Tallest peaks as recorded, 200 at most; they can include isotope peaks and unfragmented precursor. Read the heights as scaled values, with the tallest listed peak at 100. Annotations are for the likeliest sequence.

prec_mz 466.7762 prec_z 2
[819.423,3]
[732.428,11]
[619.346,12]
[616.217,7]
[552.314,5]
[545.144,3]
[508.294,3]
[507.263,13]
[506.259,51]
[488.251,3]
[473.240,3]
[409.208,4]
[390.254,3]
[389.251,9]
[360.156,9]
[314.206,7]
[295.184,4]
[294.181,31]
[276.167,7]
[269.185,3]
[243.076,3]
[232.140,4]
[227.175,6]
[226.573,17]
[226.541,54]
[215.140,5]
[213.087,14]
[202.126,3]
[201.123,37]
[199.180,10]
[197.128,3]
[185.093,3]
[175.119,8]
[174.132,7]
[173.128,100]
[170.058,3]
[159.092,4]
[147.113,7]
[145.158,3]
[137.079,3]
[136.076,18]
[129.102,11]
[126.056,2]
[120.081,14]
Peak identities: 147.113 = y1, 294.181 = y2, 409.208 = y3, 506.259 = y4, 619.346 = y5, 732.428 = y6, 201.123 = b2, 314.206 = b3, 129.102 = y1-H2O, 488.251 = y4-H2O, 173.128 = a2, 185.093 = int. PD-CO, 199.180 = int. LL-CO, 213.087 = int. PD, 227.175 = int. LL, 360.156 = int. PDF, 473.240 = int. IPDF, 120.081 = imm. F, 174.132 = a2 isotope, 202.126 = b2 isotope, 295.184 = y2 isotope, 507.263 = y4 isotope
Candidate sequences:
- SLLIPDFK 90%
- SIILPDFK 10%
Leucine and isoleucine cannot be told apart here.
PTMs: none | Chemical formula: C45H73N9O12 | Theoretical neutral mass: 931.5379 Da | Error: -0.0 ppm | Matched intensity: 68% | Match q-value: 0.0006 | Protein: PASTA domain-containing protein (CBS1_07240, A0AAE5XC51) | Precursor neutral mass: 931.538 Da | Residues the ladder does not order: S1-L2

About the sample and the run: This one is from Fervidobacterium changbaicum. Recorded for this sample: strain: CBS-1; genome: CP026721. Cleaved with trypsin. MS used: Orbitrap Exploris 480.